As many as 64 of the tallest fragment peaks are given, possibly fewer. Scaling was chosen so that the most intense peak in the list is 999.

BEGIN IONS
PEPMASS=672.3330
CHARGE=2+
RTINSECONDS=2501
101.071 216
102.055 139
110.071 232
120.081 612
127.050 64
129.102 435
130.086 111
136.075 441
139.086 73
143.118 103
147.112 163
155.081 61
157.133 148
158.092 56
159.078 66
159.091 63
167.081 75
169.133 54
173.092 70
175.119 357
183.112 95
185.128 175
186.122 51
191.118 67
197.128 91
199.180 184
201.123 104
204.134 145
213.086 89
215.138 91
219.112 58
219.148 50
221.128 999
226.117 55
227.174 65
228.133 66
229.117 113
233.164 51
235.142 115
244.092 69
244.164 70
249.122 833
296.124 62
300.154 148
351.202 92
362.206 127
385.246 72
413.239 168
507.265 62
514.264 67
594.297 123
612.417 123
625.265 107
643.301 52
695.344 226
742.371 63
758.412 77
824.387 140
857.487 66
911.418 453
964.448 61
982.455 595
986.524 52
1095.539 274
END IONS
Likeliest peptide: TFIASETSAFNR (prob. 99%)
Mods: none; Calculated monoisotopic mass: 1342.6517 Da; Mass error: -0.2 ppm; Share of listed intensity explained: 54%; Protein's organism: Phaeodactylum tricornutum; Measured neutral mass: 1342.651 Da
Peak identities:
m/z 175.12: y_1+
m/z 507.27: y_4+
m/z 594.30: y_5+
m/z 695.34: y_6+
m/z 824.39: y_7+
m/z 911.42: y_8+
m/z 982.46: y_9+
m/z 1095.54: y_10+
m/z 249.12: b_2+
m/z 362.21: b_3+
m/z 158.09: y_1-NH3+
m/z 964.45: y_9-H2O+
m/z 221.13: a_2+
m/z 157.13: int IA-CO
m/z 159.08: int AS
m/z 185.13: int IA
m/z 191.12: int AF-CO
m/z 219.11: int AF
m/z 102.06: immonium E
m/z 120.08: immonium F

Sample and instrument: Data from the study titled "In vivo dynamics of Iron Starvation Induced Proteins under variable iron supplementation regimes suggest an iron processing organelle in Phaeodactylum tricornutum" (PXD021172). The sample is from Phaeodactylum tricornutum. Recorded for this sample: material: cells. Digested with trypsin. The instrument was Q Exactive Plus.